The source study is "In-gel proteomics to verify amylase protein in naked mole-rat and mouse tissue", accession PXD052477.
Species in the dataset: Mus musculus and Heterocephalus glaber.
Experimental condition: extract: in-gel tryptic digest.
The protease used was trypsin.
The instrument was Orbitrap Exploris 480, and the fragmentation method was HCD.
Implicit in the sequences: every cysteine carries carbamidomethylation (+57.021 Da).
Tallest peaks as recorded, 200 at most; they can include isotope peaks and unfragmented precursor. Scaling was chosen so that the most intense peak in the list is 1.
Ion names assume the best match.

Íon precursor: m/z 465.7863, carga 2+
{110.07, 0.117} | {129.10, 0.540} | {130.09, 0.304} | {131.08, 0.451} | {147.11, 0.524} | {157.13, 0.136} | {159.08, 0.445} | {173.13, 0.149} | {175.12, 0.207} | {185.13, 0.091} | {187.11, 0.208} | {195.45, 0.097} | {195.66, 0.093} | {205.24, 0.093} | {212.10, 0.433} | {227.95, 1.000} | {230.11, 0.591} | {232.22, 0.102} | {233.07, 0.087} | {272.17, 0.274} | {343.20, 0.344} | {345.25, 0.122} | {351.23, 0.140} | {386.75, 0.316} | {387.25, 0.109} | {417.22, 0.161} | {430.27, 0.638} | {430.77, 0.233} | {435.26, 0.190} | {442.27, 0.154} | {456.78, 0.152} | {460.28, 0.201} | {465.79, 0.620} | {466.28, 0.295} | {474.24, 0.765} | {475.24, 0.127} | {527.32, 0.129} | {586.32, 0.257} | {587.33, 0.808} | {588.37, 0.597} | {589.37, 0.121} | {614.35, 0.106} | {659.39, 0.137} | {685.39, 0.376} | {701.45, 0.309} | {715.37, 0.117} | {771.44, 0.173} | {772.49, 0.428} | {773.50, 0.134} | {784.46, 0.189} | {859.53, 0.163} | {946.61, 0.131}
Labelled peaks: y1-H2O = 129.10, y1-NH3 = 130.09, a2 = 131.08, y1 = 147.11, int. AL-CO = 157.13, b2 = 159.08, int. AL = 185.13, b3-H2O = 212.10, b3 = 230.11, b4 = 343.20, y3 = 345.25, y6++ = 351.23, y7++ = 386.75, y7++ isotope = 387.25, y8++ = 430.27, y8++ isotope = 430.77, y4-H2O = 442.27, precursor-H2O++ = 456.78, y4 = 460.28, precursor++ = 465.79, b6 = 586.32, y5 = 588.37, b7 = 685.39, y7 = 772.49, b8 = 784.46, y8 = 859.53
Proposed peptide: ASALKDVVK
Match confidence: very strong
Modified residues: none | Molecular formula: C41H75N11O13 | Theoretical neutral mass: 929.5546 Da | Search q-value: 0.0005 | Cleavage: one end was not made by the enzyme